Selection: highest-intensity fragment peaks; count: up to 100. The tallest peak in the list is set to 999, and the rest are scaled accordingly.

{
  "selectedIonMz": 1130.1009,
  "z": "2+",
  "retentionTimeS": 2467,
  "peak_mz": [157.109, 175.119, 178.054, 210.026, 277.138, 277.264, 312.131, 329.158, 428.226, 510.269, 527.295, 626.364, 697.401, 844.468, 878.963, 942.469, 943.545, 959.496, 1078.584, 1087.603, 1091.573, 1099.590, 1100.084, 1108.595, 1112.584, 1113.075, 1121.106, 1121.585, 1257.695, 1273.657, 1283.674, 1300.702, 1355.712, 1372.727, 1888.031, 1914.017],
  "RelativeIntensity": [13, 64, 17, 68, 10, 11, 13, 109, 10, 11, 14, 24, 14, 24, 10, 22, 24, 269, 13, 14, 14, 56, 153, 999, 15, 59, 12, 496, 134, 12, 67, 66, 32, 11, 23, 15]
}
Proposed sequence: RGDVVVAFNGKE[+43.9898]VQNVSQLR
Probability correct: 0.30
Lower-ranked matches: something unlisted (0.70)
Observed mass: 2258.187 Da
Peak labels: y1-H2O (157.109), y1 (175.119), b3-NH3 (312.131), b3 (329.158), b4 (428.226), b5-NH3 (510.269), b5 (527.295), b6 (626.364), b7 (697.401), b8 (844.468), parent-NH3++ (1121.585), y11-H2O (1283.674), y17-NH3 (1914.017)

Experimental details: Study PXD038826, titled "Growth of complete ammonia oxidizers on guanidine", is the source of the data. Sample origin: Candidatus Nitrospira inopinata. Digestion: trypsin. The peptide ions were fragmented by HCD; the mass spectrometer was Q Exactive HF.